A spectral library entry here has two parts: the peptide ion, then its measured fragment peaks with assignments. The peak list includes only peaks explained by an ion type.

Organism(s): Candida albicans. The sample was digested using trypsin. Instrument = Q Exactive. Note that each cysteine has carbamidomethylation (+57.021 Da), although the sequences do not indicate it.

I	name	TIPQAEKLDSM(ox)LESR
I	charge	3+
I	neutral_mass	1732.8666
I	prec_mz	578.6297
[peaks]
187.144	377 [a2]
198.124	40 [internal PQ-CO]
215.139	46 [b2]
226.119	153 [internal PQ]
262.151	111 [y2]
297.156	60 [internal PQA]
391.194	55 [y3]
426.197	64 [internal PQAE]
504.278	98 [y4]
554.294	32 [internal PQAEK]
587.316	44 [y5-CH4SO]
674.348	128 [y6-CH4SO]
702.843	61 [y12-H2O 2+]
738.346	124 [y6]
789.372	139 [y7-CH4SO]
853.371	138 [y7]
902.457	165 [y8-CH4SO]
966.456	168 [y8]
1030.549	100 [y9-CH4SO]
1094.553	128 [y9]
1159.595	64 [y10-CH4SO]
1205.592	30 [y10-H2O]
1223.597	68 [y10]
1230.638	256 [y11-CH4SO]
1294.632	438 [y11]
1405.669	298 [y12-NH3]
1422.693	192 [y12]
1455.741	572 [y13-CH4SO]
1502.717	160 [y13-NH3]
1519.744	999 [y13]
Estimated confidence: 0.99

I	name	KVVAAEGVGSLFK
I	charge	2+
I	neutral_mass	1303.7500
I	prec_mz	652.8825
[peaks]
101.108	78 [a1]
120.081	112 [imm(F)]
129.102	999 [y1-H2O]
130.087	82 [y1-NH3]
147.113	97 [y1]
171.113	48 [internal VA]
200.175	39 [a2]
211.144	57 [b2-NH3]
228.171	71 [b2]
294.181	118 [y2]
299.244	64 [a3]
309.228	58 [b3-H2O]
327.239	84 [b3]
398.276	50 [b4]
407.264	48 [y3]
551.322	156 [y5]
650.383	43 [y6]
655.379	47 [b7]
707.410	233 [y7]
836.453	148 [y8]
907.489	287 [y9]
978.526	490 [y10]
1077.595	595 [y11]
1176.651	167 [y12]
Estimated confidence: 0.99

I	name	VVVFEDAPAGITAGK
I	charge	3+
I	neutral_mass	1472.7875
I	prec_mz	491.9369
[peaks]
102.055	68 [imm(E)]
120.081	381 [imm(F)]
129.102	460 [y1-H2O]
130.087	74 [y1-NH3]
141.102	128 [internal AP-CO]
147.113	142 [y1]
159.077	99 [internal DA-CO]
169.098	91 [internal AP]
171.149	292 [a2]
173.092	70 [internal TA]
186.124	48 [y2-H2O]
187.072	96 [internal DA]
199.144	275 [b2]
204.135	146 [y2]
219.149	176 [internal VF-CO]
226.119	67 [internal PAG]
247.145	87 [internal VF]
249.124	64 [internal FE-CO]
275.171	98 [y3]
277.118	88 [internal FE]
298.212	83 [b3]
376.221	241 [y4]
392.145	131 [internal FED]
546.325	369 [y6]
617.364	308 [y7]
714.415	999 [y8]
1029.512	92 [y11]
Estimated confidence: 0.99